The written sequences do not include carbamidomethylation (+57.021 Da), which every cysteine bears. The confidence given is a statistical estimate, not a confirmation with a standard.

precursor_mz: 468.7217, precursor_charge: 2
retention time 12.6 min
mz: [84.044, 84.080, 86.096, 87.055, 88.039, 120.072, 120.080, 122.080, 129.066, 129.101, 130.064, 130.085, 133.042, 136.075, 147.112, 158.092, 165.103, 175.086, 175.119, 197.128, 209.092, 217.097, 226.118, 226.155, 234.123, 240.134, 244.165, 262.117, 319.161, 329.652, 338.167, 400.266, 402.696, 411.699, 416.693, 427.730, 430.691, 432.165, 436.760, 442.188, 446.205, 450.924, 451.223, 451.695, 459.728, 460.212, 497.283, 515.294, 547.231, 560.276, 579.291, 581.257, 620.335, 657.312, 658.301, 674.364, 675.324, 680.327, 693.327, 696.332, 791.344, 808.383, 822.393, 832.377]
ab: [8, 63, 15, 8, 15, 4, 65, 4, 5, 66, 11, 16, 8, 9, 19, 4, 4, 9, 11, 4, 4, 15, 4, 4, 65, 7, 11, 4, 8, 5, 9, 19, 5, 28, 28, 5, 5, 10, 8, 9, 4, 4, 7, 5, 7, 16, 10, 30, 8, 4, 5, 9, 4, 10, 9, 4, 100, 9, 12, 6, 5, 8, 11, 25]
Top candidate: NFCDRPK [99%]
Modified residues: only the fixed ones
Molecular formula: C39H61N13O12S
Monoisotopic mass: 935.4283 Da
Share of listed intensity explained: 66%
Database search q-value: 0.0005
Marked peaks: 84.080 is immonium K-17; 87.055 is a1; 88.039 is immonium D; 120.080 is immonium F; 129.101 is y1-18; 130.085 is y1-17; 133.042 is immonium C(cam); 147.112 is y1; 226.155 is y2-18; 234.123 is a2; 244.165 is y2; 262.117 is b2; 329.652 is y5-17^2+; 338.167 is y5^2+; 400.266 is y3; 402.696 is y6-18^2+; 411.699 is y6^2+; 432.165 is internal CDR; 460.212 is precursor-17^2+; 497.283 is y4-18; 515.294 is y4; 657.312 is y5-18; 658.301 is y5-17; 675.324 is y5; 822.393 is y6

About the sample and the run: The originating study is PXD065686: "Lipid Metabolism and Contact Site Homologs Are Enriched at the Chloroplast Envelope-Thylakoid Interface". Organism: Lathyrus oleraceus. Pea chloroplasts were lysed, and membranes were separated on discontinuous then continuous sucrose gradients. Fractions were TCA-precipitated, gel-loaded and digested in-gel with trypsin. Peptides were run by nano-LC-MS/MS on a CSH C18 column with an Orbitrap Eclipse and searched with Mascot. Sample details: material: chloroplast membrane fraction; extract: sucrose gradient membrane fraction, in-gel tryptic digest. The protein sample was treated with trypsin for digestion. Spectra were acquired on Orbitrap Eclipse.